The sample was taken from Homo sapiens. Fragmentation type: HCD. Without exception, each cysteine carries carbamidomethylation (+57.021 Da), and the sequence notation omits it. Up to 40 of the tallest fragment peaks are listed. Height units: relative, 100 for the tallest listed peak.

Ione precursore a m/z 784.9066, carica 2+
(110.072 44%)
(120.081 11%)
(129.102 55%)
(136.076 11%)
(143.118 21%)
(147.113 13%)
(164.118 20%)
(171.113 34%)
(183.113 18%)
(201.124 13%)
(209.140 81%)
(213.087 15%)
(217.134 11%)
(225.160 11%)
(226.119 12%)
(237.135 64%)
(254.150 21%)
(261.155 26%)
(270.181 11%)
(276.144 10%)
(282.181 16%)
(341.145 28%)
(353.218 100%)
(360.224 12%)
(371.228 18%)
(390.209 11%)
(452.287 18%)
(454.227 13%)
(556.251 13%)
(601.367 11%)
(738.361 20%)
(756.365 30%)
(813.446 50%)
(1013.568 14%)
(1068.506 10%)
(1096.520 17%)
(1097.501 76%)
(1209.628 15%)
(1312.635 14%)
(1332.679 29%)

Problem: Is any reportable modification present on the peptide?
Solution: No modification to report.

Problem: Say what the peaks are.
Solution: y1 (147.113), y2 (261.155), y3 (360.224), y5 (601.367), y7 (813.446), y9 (1013.568), y12 (1332.679), b2 (237.135), b5 (556.251), b7 (756.365), y1-H2O (129.102), b3-H2O (276.144), b7-H2O (738.361), a2 (209.140), internal SL-H2O (183.113), internal SL (201.124), internal PD (213.087), internal PDQ (341.145), internal LPDQ (454.227), imm(H) (110.072), imm(F) (120.081)

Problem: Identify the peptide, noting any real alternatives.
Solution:
  HVGFDSLPDQLVNK (secure)

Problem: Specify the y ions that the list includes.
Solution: y1, y2, y3, y5, y7, y9 and y12.

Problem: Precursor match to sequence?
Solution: Referenced to the computed m/z of 784.9070, the error is -0.5 ppm.

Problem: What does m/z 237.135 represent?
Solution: m/z 237.135 is labelled b2, which refers to the first 2 residues (HV), charge 1+.

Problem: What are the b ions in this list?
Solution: b2, b5 and b7.